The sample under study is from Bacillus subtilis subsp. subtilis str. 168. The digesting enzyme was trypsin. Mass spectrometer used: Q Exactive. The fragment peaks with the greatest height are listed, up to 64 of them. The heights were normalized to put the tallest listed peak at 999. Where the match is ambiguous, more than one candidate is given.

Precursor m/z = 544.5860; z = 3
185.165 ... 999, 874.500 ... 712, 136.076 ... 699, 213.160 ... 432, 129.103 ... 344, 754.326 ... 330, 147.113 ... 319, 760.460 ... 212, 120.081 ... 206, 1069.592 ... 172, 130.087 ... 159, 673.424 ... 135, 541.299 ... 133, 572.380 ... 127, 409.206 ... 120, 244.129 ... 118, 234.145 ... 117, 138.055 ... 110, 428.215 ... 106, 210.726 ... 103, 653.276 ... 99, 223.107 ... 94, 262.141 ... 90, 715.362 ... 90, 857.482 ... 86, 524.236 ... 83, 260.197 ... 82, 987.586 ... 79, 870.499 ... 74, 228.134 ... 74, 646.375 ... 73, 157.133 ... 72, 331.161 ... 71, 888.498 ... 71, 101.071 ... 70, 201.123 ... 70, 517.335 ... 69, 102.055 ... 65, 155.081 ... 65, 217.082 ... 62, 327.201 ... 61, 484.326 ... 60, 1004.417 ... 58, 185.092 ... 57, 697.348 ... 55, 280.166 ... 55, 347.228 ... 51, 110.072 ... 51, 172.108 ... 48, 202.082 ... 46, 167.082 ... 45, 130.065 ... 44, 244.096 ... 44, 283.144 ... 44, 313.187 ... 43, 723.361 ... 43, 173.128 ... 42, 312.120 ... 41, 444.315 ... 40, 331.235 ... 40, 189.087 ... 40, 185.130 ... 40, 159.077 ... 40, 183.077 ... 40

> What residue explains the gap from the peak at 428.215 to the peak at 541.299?
Taking the difference yields 113.084, in agreement with leucine or isoleucine (L/I), residue mass 113.084.

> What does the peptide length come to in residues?
Peptide length = 14 residues.

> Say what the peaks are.
y1 +K (147.113); y2 +D (262.141); y3 +F (409.206); y4 +D (524.236); y5 +E (653.276); y6 +T (754.326); y8 +SY (1004.417); b2 +KD (244.129); b4 +PS (428.215); b5 +I (541.299); b7 +SS (715.362); y1-H2O (129.103); y1-NH3 (130.087); b7-H2O (697.348); a3 (313.187); immonium E (102.055); immonium F (120.081); immonium Y (136.076)

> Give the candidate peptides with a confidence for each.
KDPSISSYTEDFDK [0.99]

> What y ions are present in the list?
y1, y2, y3, y4, y5, y6 and y8.